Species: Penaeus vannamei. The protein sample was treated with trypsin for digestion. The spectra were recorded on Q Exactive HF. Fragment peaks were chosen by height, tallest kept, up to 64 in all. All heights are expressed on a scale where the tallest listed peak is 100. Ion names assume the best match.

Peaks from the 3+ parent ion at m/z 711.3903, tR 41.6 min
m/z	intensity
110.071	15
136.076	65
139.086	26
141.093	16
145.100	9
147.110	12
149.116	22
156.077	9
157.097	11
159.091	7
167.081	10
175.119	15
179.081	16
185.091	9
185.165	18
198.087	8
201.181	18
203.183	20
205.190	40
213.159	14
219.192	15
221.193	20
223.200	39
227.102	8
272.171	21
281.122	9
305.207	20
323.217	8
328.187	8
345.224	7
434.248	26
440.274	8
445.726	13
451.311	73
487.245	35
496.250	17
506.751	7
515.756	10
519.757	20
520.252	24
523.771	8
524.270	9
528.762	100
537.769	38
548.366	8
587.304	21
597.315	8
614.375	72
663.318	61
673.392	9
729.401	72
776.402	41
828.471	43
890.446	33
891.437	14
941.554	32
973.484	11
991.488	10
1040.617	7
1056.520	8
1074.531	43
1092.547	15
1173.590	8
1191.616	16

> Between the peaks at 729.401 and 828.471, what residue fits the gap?
The separation is 99.070, consistent with valine (V) at residue mass 99.068.

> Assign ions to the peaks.
136.076 [Imm-Y], 185.165 [internal VL-CO], 213.159 [internal VL], 305.207 [whole tag], 434.248 [b(1)], 451.311 [y(1)], 614.375 [y(2)], 663.318 [b(4)], 729.401 [y(3)], 776.402 [b(5)], 828.471 [y(4)], 890.446 [b(6)], 941.554 [y(5)], 973.484 [b(7)-H2O], 991.488 [b(7)], 1040.617 [y(6)], 1074.531 [b(8)-H2O], 1092.547 [b(8)], 1173.590 [b(9)-H2O], 1191.616 [b(9)]

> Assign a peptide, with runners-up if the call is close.
[+304.2054]-EGGDLNTTVLVDYK[+304.2054], probability 99%

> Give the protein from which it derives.
Calx-beta domain-containing protein (C7M84_009545, A0A3R7PHL7), residues 362 to 375.

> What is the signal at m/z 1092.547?
Ion: b(8). m/z: 1092.547. Corresponds to the first 8 residues (EGGDLNTT), charge 1+.

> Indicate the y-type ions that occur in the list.
y1, y2, y3, y4, y5 and y6.